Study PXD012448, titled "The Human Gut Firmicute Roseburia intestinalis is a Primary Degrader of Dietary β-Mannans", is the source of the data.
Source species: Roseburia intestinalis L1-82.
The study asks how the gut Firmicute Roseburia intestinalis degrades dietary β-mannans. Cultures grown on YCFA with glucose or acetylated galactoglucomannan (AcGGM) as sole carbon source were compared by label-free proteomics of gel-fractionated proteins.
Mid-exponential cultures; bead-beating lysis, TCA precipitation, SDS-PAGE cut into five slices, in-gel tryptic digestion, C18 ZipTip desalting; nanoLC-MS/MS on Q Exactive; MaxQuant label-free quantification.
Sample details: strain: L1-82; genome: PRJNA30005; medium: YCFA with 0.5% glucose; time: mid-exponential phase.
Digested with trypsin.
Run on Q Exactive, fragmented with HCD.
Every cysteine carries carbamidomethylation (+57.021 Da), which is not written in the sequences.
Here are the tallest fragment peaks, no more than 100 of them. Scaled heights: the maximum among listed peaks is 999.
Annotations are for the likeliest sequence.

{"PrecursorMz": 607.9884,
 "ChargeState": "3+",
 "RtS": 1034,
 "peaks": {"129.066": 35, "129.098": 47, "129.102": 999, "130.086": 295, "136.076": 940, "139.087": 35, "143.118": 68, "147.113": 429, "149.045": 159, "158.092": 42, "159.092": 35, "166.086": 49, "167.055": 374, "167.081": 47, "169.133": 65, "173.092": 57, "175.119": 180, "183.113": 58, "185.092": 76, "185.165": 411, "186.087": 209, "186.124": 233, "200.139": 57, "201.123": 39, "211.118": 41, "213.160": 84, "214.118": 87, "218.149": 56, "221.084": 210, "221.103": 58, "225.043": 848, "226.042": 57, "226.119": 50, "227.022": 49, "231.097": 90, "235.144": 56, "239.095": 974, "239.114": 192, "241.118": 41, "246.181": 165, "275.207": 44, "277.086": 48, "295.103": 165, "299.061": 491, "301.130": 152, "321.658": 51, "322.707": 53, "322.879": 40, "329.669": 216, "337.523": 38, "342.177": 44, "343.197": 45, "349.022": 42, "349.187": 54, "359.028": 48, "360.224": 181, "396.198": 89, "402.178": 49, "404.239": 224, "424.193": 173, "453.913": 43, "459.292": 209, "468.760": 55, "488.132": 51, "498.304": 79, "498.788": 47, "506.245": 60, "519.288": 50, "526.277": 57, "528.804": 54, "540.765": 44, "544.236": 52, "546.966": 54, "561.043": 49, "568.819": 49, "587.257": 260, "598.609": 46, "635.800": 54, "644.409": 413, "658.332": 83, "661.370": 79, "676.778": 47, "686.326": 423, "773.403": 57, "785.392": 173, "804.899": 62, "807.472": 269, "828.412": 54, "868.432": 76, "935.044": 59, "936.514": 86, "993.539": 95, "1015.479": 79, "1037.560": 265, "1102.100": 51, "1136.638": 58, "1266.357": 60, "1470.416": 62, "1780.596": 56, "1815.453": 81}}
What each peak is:
mz,ion
147.113,y1 +K
246.181,y2 +V
360.224,y3 +N
459.292,y4 +V
644.409,y6 +GK
322.707,y6²⁺
807.472,y7 +Y
404.239,y7²⁺
936.514,y8 +E
468.760,y8²⁺
1037.560,y9 +T
519.288,y9²⁺
1136.638,y10 +V
568.819,y10²⁺
186.087,b2 +AN
424.193,b4 +TH
587.257,b5 +Y
686.326,b6 +V
785.392,b7 +V
1015.479,b9 +TE
129.102,y1-H2O
130.086,y1-NH3
343.197,y3-NH3
868.432,b8-H2O
158.092,a2
396.198,a4
658.332,a6
349.187,int. YGK
402.178,int. THY
136.076,imm(Y)
Best hit: ANTHYVVTEYGKVNVK (near certain)
Elemental formula: C82H128N22O25
Theoretical neutral mass: 1820.9421 Da
Precursor error: +0.7 ppm
Intensity explained: 46%
Bond coverage: 12 of 15
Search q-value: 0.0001
Observed mass: 1820.943 Da
Order taken from the database: A1-N2, T3-H4, G11-K12